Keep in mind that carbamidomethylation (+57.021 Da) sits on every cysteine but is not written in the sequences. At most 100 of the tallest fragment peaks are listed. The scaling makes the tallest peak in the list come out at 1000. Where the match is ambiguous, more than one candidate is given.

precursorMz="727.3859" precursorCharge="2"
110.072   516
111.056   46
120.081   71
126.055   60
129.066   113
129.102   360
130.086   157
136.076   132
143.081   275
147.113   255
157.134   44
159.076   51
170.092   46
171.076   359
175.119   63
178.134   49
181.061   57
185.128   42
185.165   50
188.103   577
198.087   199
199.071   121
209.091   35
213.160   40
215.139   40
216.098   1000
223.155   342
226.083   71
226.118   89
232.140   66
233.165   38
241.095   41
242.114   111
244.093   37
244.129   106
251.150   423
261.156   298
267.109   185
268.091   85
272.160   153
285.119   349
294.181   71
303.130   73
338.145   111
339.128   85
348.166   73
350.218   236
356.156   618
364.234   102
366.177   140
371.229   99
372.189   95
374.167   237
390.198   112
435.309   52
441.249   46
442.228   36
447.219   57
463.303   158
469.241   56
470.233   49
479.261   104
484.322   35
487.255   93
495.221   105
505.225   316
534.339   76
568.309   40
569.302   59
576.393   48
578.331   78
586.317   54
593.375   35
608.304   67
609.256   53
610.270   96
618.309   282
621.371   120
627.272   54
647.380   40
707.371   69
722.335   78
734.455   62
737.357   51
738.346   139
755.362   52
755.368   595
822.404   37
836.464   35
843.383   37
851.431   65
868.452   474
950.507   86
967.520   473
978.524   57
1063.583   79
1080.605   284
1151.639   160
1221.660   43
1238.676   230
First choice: NTSAIVLHIDENK
Confidence: 0.99
PTMs: none; Elemental formula: C62H104N18O22; Bond coverage: 11 of 12; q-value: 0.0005; Measured neutral mass: 1452.757 Da
Interpreted peaks: imm(H) (110.072); y1-H2O (129.102); y1-NH3 (130.086); y1 (147.113); int(AI-CO) (157.134); int(SA) (159.076); int(AI) (185.128); int(IV-CO) (185.165); a2 (188.103); b2-H2O (198.087); b2-NH3 (199.071); int(IV) (213.160); b2 (216.098); int(LH-CO) (223.155); int(EN-H2O) (226.083); int(EN) (244.093); y2-NH3 (244.129); int(LH) (251.150); y2 (261.156); int(SAI) (272.160); b3-H2O (285.119); b3 (303.130); int(VLH) (350.218); b4-H2O (356.156); int(LHI) (364.234); int(HID) (366.177); int(SAIV) (371.229); y3-H2O (372.189); b4 (374.167); y3 (390.198); int(IVLH) (463.303); b5-H2O (469.241); int(LHID) (479.261); b5 (487.255); int(HIDE) (495.221); y4 (505.225); b6-H2O (568.309); b6 (586.317); y5 (618.309); y6-H2O (737.357); y6-NH3 (738.346); y6 (755.368); b8 (836.464); y7-NH3 (851.431); y7 (868.452); y8 (967.520); y9-NH3 (1063.583); y9 (1080.605); y10 (1151.639); y11 (1238.676)

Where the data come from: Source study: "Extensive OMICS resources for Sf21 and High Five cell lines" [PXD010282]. The study's record names Spodoptera frugiperda and Trichoplusia ni. Recorded for this sample: strain: Sf21; material: cells; extract: tryptic peptides, high pH reversed-phase prefractionated; method: MaxQuant Andromeda peak list, HCD FTMS. The protease here was trypsin. The software merged each recognised isotope cluster into one peak at charge 1.